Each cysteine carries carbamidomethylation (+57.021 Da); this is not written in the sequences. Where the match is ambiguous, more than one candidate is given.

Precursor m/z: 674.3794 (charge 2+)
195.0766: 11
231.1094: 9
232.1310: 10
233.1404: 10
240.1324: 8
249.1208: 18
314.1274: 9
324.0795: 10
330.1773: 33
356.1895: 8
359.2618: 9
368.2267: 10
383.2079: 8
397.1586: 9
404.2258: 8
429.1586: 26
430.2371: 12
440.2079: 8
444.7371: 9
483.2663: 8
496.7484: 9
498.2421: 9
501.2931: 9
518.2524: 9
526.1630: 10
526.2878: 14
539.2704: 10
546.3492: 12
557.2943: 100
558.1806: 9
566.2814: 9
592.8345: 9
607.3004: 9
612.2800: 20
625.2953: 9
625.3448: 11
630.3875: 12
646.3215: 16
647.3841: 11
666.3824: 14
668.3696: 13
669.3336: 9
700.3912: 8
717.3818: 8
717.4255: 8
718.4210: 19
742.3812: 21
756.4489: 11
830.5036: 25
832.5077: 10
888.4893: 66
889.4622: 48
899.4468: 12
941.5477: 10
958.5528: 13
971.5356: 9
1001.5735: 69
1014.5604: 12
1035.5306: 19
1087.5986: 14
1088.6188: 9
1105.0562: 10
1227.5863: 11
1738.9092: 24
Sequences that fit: {"FLEQLSILQTR": "highly likely, 90%"}
Modified residues: none | Chemical formula: C61H102N16O18 | Monoisotopic mass: 1346.7558 Da | Error: -8.6 ppm | Intensity explained: 11% | Bond coverage: 6 of 10 | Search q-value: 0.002 | Source protein: F-BAR and double SH3 domains protein 1 (Fchsd1, Q6PFY1) | Species: Mus musculus | Observed mass: 1346.744 Da | Residues the ladder does not order: F1-L2, Q9-R11
Annotation: 404.23 [y3]; 518.25 [b4]; 630.39 [y5]; 700.39 [y6-NH3]; 717.43 [y6]; 830.50 [y7]; 941.55 [y8-NH3]; 958.55 [y8]; 1087.60 [y9]

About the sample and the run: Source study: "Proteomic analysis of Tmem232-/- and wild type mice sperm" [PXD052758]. The sample derives from Mus musculus. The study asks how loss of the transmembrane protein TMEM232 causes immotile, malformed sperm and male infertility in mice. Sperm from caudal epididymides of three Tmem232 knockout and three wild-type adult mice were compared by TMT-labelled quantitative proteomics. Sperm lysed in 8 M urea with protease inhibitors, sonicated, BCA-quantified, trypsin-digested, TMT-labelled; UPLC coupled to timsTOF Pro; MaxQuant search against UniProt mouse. Recorded for this sample: material: sperm from caudal epididymis; time: 8 weeks old; multiplexed genotypes: Tmem232 knockout and wild type. Proteolysis: trypsin. The measurements were made on timsTOF Pro. Peaks come from MaxQuant's processed lists, in which most multiply charged fragments are given as 1+.